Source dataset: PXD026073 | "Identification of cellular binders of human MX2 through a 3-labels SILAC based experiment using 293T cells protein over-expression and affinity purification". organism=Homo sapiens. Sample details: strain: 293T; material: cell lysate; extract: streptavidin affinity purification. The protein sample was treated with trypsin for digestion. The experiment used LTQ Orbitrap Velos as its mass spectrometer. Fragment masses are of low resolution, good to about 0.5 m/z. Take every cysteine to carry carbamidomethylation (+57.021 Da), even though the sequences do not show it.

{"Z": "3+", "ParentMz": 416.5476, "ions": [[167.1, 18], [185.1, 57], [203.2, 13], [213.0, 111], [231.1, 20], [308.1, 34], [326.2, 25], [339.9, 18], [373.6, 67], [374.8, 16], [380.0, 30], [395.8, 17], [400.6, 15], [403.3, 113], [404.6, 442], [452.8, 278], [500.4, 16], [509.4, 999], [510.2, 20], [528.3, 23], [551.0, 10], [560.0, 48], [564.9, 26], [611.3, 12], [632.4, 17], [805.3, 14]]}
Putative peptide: TETYPQGQPVK
P(correct): 0.60
Alternatives: other [0.40]
Observed mass: 1246.621 Da
Matched peaks: b2-H2O at 213.0, b2 at 231.1, y3-NH3 at 326.2, b7-H2O²⁺ at 380.0, b8²⁺ at 452.8, y9²⁺ at 509.4, y5 at 528.3, y10-H2O²⁺ at 564.9